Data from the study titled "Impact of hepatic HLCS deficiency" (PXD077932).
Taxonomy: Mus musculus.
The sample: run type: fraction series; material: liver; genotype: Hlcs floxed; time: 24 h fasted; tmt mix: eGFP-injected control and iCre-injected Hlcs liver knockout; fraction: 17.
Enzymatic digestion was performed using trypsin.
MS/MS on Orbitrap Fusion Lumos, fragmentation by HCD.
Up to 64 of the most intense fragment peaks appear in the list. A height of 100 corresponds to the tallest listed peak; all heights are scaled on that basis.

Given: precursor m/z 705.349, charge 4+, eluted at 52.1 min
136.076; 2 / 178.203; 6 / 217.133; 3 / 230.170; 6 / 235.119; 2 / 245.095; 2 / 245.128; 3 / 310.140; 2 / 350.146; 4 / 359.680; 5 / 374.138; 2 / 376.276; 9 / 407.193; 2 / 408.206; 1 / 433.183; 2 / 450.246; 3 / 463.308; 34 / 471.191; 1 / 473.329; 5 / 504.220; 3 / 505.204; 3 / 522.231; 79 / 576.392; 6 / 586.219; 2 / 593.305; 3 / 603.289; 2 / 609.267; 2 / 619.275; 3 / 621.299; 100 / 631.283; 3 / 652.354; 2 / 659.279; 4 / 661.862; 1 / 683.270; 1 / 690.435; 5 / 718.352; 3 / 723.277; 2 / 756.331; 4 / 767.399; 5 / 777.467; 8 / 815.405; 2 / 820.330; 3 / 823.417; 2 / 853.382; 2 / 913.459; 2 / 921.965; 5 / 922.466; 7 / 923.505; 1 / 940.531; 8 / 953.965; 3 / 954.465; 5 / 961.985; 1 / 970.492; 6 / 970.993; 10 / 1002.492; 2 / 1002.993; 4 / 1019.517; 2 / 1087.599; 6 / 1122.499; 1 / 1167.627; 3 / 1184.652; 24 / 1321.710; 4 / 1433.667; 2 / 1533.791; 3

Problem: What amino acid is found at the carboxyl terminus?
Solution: Lysine [K].

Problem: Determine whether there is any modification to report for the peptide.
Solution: Yes - oxidation on M10 and a TMT 6/10/11-plex tag on K22.

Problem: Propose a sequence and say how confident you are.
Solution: RSYDVPPPPM(ox)EPDHPFYSNISK(tmt)
P(correct): 95%

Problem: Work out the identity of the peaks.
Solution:
- 136.076: Imm-Y
- 217.133: int. PF-CO
- 230.170: cleaved tag
- 235.119: int. HP
- 245.095: int. PM(ox)
- 245.128: int. PF
- 350.146: int. PDH
- 359.680: b6^2+
- 374.138: int. PM(ox)E
- 376.276: y1
- 408.206: b7^2+
- 463.308: y2
- 471.191: int. PPM(ox)E
- 504.220: b4-H2O
- 505.204: b4-NH3
- 522.231: b4
- 576.392: y3
- 586.219: int. PM(ox)EPD
- 593.305: a5
- 603.289: b5-H2O
- 609.267: int. PFYSN
- 621.299: b5
- 652.354: y9-H2O^2+
- 683.270: int. PPM(ox)EPD
- 690.435: y4
- 718.352: b6
- 723.277: int. PM(ox)EPDH
- 767.399: y11^2+
- 777.467: y5
- 815.405: b7
- 921.965: y14-CH4SO^2+
- 922.466: y14-CH4SO^2+ 13C
- 923.505: y6-NH3
- 940.531: y6
- 953.965: y14^2+
- 954.465: y14^2+ 13C
- 970.492: y15-CH4SO^2+
- 970.993: y15-CH4SO^2+ 13C
- 1002.492: y15^2+
- 1002.993: y15^2+ 13C
- 1087.599: y7
- 1167.627: y8-NH3
- 1184.652: y8
- 1321.710: y9
- 1433.667: b13-CH4SO
- 1533.791: y11

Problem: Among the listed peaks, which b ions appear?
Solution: b4, b5, b6 and b7.

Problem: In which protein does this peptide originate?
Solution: Phosphoglycerate mutase 1 (Pgam1, Q9DBJ1), residues 117 to 138.

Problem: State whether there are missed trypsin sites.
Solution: The number of missed sites is 1: after R1.

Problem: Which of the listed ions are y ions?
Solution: y1, y2, y3, y4, y5, y6, y7, y8, y9, y11, y14 and y15.